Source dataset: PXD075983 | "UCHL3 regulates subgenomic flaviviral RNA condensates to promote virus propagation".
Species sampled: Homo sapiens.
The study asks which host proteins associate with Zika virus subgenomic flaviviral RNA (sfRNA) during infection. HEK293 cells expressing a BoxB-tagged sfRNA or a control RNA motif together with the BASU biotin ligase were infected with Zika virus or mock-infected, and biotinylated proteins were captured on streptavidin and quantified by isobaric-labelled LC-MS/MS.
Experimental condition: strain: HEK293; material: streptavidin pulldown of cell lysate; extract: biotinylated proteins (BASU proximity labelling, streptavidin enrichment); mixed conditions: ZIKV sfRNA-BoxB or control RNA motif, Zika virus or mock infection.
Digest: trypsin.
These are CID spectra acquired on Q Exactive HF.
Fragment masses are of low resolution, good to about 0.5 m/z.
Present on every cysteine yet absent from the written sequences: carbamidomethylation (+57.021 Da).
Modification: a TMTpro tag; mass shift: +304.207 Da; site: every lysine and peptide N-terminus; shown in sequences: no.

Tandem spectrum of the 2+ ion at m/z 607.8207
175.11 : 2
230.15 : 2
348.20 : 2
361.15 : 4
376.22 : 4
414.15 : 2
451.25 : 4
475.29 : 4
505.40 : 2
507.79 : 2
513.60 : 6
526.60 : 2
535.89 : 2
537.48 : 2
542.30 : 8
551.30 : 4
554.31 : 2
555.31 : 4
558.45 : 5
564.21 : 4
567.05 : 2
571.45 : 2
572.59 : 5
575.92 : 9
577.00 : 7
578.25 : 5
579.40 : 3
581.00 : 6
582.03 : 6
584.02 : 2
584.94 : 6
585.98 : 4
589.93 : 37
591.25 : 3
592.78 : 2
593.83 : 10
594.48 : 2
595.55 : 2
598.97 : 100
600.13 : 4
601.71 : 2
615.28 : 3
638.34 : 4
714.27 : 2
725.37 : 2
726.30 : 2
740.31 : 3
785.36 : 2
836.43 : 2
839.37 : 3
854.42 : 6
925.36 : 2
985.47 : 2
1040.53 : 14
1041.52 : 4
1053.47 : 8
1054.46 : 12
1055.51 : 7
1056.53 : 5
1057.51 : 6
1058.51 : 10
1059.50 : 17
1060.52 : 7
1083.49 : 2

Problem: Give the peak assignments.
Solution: 175.11: y1+, 361.15: y3+, 740.31: y6+, 839.37: y7+, 376.22: b1+, 475.29: b2+, 638.34: b3+, 725.37: b4+, 854.42: b5+, 1040.53: b7+, 836.43: b5-H2O+, 348.20: a1+, 598.97: parent-H2O++, 1041.52: b7+ isotope

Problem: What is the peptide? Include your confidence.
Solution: AVYSEADR (0.99)

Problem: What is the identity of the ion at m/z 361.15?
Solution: The peak at m/z 361.15 is y3+: the last 3 residues (ADR), charge 1+.

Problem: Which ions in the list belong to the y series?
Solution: y1, y3, y6 and y7.